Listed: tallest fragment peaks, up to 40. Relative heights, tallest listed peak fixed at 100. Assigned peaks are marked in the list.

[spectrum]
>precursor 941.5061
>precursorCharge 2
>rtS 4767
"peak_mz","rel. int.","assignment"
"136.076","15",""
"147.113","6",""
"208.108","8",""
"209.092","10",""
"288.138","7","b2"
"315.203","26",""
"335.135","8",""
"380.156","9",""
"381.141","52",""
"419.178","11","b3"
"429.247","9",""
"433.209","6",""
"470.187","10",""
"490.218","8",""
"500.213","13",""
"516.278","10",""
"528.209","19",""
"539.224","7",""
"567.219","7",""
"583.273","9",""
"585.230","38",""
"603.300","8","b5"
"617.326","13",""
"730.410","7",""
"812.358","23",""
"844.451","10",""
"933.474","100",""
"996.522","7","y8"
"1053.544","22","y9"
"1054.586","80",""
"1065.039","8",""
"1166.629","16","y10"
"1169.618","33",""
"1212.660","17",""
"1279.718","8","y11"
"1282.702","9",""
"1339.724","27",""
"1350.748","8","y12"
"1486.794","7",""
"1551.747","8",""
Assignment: IC[+71.0371]MLAILGHITQENVR, probability 40%
Observed mass: 1880.998 Da

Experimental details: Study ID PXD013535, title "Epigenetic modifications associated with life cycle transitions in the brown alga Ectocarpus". Sample source (organism): Ectocarpus siliculosus. Conditions of this sample: strain: Ec32; material: histones from isolated nuclei; extract: acid-extracted histones, SDS-PAGE gel band, protease digest. For digestion, trypsin was used. The instrument in this experiment was Q Exactive HF-X; ions were fragmented by HCD.